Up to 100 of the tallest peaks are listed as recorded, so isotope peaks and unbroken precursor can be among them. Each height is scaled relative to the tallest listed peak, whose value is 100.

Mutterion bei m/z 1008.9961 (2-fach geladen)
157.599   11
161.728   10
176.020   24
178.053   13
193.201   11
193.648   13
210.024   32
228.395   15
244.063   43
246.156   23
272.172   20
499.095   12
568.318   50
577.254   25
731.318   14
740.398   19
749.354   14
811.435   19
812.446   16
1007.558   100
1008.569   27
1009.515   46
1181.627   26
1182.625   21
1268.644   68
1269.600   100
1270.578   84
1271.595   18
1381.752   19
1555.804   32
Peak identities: 272.172 -> y2 | 568.318 -> y5 | 740.398 -> y7 | 811.435 -> y8 | 1181.627 -> y12 | 1268.644 -> y13 | 1381.752 -> y14 | 1555.804 -> y16 | 731.318 -> b8-H2O | 1182.625 -> y12 M+1
Best hit: TDASSSSLSSSPVAATPQAPR
Match probability: 90%
Competing matches: none close
Mods: none | Chemical formula: C82H137N25O34 | Calculated mass: 2015.9760 Da | Mass error: +0.8 ppm | Bonds covered: 8 of 20 | Protein: Putative mitochondrial RNA binding protein 1 (C3747_41g114, A0A2V2X038) | Protein's organism: Trypanosoma cruzi | Residues whose order the peaks leave open: T1-S5, S10-V13, A15-T16, P17-A19, P20-R21

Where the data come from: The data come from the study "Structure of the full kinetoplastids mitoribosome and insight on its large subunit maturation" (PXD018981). The study covers Leishmania tarentolae and Trypanosoma cruzi cruzi. Proteins were digested with trypsin. Data were collected on Q Exactive.